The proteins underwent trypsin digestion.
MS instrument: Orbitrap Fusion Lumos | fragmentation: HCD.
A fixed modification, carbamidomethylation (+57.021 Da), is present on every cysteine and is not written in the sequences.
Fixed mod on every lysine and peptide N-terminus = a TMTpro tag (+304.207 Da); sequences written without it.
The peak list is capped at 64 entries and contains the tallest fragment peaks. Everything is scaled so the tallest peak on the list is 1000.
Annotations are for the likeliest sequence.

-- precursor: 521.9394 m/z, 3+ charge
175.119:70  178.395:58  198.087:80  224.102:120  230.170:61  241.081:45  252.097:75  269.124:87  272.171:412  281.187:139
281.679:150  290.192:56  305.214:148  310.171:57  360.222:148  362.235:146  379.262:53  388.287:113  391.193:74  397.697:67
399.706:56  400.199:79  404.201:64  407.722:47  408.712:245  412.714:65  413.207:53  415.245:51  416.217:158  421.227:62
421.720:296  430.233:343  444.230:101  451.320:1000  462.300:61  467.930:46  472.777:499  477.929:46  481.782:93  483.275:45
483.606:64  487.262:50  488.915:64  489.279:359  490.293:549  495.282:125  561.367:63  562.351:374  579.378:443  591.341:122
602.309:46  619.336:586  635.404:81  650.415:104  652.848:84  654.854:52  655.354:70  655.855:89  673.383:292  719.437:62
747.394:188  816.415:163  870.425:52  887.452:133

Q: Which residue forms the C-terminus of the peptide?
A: Residue: lysine (K).

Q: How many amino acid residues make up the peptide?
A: 8 amino acid residues.

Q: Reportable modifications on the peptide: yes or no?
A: Yes. Modification entry: phosphorylation on S5.

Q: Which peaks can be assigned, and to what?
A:
451.320 → y1
619.336 → b3
490.293 → b2
579.378 → y2
562.351 → y2-NH3
489.279 → precursor-H3PO4+++
747.394 → b4
816.415 → b5-H3PO4
281.679 → y2-NH3++
305.214 → whole tag
360.222 → y4-H3PO4++
362.235 → b1
887.452 → b6-H3PO4
591.341 → a3
650.415 → y3
561.367 → y2-H2O
719.437 → y4-H3PO4
462.300 → a2
290.192 → y2++
602.309 → b3-NH3

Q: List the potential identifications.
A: GQEQS[Phospho]AQK
Est. probability: 99%

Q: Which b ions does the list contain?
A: b1, b2, b3 and b4.